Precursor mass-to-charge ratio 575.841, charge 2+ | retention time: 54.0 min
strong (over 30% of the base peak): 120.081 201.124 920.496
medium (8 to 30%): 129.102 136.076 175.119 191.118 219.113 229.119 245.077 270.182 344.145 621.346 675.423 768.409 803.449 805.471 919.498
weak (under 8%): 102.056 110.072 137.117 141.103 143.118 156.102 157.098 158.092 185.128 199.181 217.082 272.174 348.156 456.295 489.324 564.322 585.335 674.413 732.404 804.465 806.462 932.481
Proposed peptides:
1. GVLLFGPPGTGK(+8): 75%
Peak labels: 564.322 [y6] | 621.346 [y7] | 768.409 [y8] | 157.098 [b2] | 270.182 [b3] | 137.117 [y1-H2O] | 129.102 [a2] | 120.081 [Imm-F]

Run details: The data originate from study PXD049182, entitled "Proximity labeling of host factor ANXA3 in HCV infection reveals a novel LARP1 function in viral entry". Experimental condition: organism: Homo sapiens; hepatitis C virus; strain: Huh7.5; material: cell lysate streptavidin pull-down; extract: biotinylated proteins, streptavidin enrichment, in-gel trypsin digest. For digestion, trypsin was used. The mass spectrometer used was Q Exactive, with HCD as the fragmentation method.